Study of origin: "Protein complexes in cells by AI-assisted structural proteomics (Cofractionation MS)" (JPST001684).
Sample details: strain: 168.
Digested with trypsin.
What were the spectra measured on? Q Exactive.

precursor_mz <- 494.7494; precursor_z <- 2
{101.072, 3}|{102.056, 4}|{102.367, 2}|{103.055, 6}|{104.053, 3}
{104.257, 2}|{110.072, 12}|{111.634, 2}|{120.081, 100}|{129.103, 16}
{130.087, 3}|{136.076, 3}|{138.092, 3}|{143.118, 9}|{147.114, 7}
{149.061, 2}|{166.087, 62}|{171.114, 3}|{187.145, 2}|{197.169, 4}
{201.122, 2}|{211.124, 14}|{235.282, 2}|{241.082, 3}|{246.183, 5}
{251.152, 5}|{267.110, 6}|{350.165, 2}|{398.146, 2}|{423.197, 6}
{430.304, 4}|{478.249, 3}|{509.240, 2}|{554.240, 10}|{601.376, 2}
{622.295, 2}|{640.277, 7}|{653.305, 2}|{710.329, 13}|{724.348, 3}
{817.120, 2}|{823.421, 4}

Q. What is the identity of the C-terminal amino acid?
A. F, that is, phenylalanine.

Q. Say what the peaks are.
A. 102.056 imm(E), 104.053 imm(M), 110.072 imm(H), 120.081 imm(F), 129.103 a2, 143.118 GL-CO internal, 166.087 y1, 171.114 GL internal, 267.110 EH internal, 423.197 b4, 554.240 b5, 653.305 b6, 710.329 b7, 823.421 b8

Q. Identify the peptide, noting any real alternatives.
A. GVEHMVGLF, 0.98